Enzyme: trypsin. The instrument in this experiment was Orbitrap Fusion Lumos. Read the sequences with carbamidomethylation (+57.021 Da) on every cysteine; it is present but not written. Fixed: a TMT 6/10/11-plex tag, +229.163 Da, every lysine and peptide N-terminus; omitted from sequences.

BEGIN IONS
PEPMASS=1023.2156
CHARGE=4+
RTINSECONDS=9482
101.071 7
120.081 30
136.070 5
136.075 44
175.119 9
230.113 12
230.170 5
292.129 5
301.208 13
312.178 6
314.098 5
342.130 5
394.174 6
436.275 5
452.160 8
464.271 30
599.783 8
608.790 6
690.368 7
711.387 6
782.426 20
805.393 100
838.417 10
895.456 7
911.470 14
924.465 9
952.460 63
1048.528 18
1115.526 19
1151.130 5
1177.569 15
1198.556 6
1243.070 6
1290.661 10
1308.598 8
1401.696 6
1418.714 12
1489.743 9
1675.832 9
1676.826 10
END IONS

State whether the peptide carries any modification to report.
No, none to report.

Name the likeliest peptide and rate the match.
{"AYPEDFYTQMMDECYQIWAQLEHEAGTQLHR": "almost certain, 99%"}

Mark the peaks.
  101.071 immonium Q
  120.081 immonium F
  136.075 immonium Y
  175.119 y1
  230.113 internal-TQ
  230.170 cleaved tag
  292.129 internal-YQ
  301.208 b1
  312.178 y2
  342.130 internal-PED
  436.275 a2
  452.160 internal-CYQ
  464.271 b2
  690.368 b4
  711.387 y6
  782.426 y7
  805.393 b5
  838.417 y14++
  911.470 y8
  924.465 a6
  952.460 b6
  1048.528 y9
  1115.526 b7
  1177.569 y10
  1198.556 b8-H2O
  1290.661 y11
  1401.696 y12-NH3
  1418.714 y12
  1489.743 y13
  1675.832 y14
  1676.826 y14 isotope

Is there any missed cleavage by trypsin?
There are none.

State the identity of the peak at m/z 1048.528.
Ion y9 is the peak at m/z 1048.528: the last 9 residues (HEAGTQLHR), charge 1+.

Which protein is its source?
FAD dependent oxidoreductase domain-containing protein (PIPOX, A0ABI8ALK1), residues 58 to 88.